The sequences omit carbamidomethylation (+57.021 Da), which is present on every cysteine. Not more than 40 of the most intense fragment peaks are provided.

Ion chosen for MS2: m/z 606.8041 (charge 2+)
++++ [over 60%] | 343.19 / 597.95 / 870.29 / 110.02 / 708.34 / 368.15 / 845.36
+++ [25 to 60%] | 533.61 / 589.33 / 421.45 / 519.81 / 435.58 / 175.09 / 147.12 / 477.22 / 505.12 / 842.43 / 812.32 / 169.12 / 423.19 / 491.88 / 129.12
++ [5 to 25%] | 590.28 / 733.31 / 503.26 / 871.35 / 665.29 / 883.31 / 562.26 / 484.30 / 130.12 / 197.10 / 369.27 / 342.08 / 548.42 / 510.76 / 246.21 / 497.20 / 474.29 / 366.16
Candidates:
1. [+26.0157]-FGHHGGNHPVK: high, 90%
Bond coverage: 8 of 10 | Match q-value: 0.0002
Marked peaks:
110.02  Imm-H
129.12  y1-18
147.12  y1
246.21  y2
343.19  y3
368.15  b3
369.27  b3 iso1
423.19  y8^2+
477.22  a4
484.30  b9^2+
491.88  y9^2+
505.12  b4
562.26  b5
597.95  precursor-18^2+
708.34  y7
733.31  b7
845.36  y8
870.29  b8
871.35  b8 iso1

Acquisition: Species of origin: Salmonella phage SPN3US. Digestion was done with trypsin. The experiment used Orbitrap Fusion Lumos as its mass spectrometer. Fragment tolerance: 0.5 m/z.